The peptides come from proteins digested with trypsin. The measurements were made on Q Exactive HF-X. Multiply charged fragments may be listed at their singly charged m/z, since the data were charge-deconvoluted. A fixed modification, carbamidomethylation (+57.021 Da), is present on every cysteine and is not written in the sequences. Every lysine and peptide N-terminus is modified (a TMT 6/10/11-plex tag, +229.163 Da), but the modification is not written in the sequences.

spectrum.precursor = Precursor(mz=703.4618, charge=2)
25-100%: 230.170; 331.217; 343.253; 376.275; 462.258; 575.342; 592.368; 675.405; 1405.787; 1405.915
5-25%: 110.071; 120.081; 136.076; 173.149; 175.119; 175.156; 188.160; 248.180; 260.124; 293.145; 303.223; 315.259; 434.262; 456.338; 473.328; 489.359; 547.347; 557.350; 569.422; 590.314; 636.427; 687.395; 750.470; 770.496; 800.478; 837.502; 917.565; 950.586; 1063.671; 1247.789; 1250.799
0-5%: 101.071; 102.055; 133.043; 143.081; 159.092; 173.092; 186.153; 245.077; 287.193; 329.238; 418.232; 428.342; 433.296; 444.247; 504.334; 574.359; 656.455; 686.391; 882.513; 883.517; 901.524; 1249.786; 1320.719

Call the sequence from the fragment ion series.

Precursor neutral mass is 1404.909 Da (m/z 703.4618, charge state 2+).

Take water plus a proton (19.018) as the start and read the y series from the C-terminus:
y1 376.275: +357.257 = K(+229.16)
y2 489.359: +113.084 = L/I
y3 636.427: +147.068 = F
y4 750.470: +114.043 = N
y5 837.502: +87.032 = S
y6 950.586: +113.084 = L/I
y7 1063.671: +113.085 = L/I
From: last y ion; to: whole peptide (MH+); difference: 342.25 = L/I with the terminal +229.16

b series | from N-terminus | start H+ (1.007):
b1 343.253: +342.246 = L/I with the terminal +229.16
b2 456.338: +113.085 = L/I
b3 569.422: +113.084 = L/I
b4 656.455: +87.033 = S
b5 770.496: +114.041 = N
b6 917.565: +147.069 = F
Going from the last b ion to the whole peptide (MH+ minus water): 470.34 = a gap (could be K(+229.16) + L/I, in either order)

The peptide matched here is LIISNFLK; its mass is calculated as 1404.911 Da. The masses do not tell L from I, so that choice is not read from the ladders.

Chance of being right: 99%
Fragment matches: 120.08 immonium F | 230.17 whole tag | 315.26 a_1 | 343.25 b_1 | 376.28 y_1 | 428.34 a_2 | 456.34 b_2 | 489.36 y_2 | 569.42 b_3 | 636.43 y_3 | 656.46 b_4 | 750.47 y_4 | 770.50 b_5 | 837.50 y_5 | 917.57 b_6 | 950.59 y_6 | 1063.67 y_7 | 1405.92 prec